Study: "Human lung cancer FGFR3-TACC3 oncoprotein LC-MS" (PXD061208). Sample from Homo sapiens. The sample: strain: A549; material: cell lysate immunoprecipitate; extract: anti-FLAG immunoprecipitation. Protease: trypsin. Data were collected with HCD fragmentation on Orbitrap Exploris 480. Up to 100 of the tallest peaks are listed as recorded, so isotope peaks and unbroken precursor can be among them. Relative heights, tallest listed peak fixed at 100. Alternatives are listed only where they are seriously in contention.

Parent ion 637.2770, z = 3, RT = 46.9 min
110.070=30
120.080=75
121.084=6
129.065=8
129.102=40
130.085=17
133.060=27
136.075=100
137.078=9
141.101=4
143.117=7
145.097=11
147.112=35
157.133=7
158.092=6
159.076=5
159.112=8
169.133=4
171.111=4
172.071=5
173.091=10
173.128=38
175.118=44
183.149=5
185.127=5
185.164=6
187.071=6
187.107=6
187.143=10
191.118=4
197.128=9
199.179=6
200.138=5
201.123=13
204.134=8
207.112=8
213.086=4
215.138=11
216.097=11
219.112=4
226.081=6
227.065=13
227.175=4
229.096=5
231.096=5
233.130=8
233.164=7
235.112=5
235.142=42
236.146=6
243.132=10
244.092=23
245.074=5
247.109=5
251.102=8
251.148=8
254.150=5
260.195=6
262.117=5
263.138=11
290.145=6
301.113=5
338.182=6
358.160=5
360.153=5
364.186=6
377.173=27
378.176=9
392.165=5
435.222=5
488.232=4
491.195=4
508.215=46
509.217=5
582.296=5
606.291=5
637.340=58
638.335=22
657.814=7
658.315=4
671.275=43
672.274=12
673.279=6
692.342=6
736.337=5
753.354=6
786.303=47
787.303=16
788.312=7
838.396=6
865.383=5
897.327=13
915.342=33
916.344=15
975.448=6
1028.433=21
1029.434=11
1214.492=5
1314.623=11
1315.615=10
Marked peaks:
136.08 imm(Y)
120.08 imm(F)
786.30 y6
508.22 y4
175.12 y1
671.28 y5
235.14 a2
173.13 internal VT-CO
915.34 y7
377.17 y3
1028.43 y8
787.30 y6 isotope
916.34 y7 isotope
897.33 y7-H2O
201.12 internal VT
227.07 internal ED-H2O
672.27 y5 isotope
1029.43 y8 isotope
215.14 internal EL-CO
263.14 b2
145.10 internal TA-CO
173.09 internal TA
243.13 internal EL
137.08 imm(Y) isotope
378.18 y3 isotope
788.31 y6 2nd isotope
364.19 b3
290.15 y2
753.35 b7
236.15 a2 isotope
187.07 internal GE
158.09 y1-NH3
673.28 y5 2nd isotope
121.08 imm(F) isotope
262.12 internal FN
301.11 internal NGE
582.30 b5
360.15 y3-NH3
1214.49 y10
172.07 internal NG
435.22 b4
509.22 y4 isotope
736.34 b7-NH3
358.16 internal LED
159.08 internal GE-CO
245.07 internal ED
219.11 internal AF
491.20 y4-NH3
191.12 internal AF-CO
Sequences that fit:
#1 YVTAFNGELEDYMSDR (confident, 99%)
Modifications: none
Chemical formula: C83H120N20O30S
Calculated mass: 1908.8200 Da
Precursor error: -5.7 ppm
Matched intensity: 61%
Backbone bonds with an ion: 14 of 15
Source protein: DNA repair protein XRCC1 (XRCC1, P18887)
Location: 565-580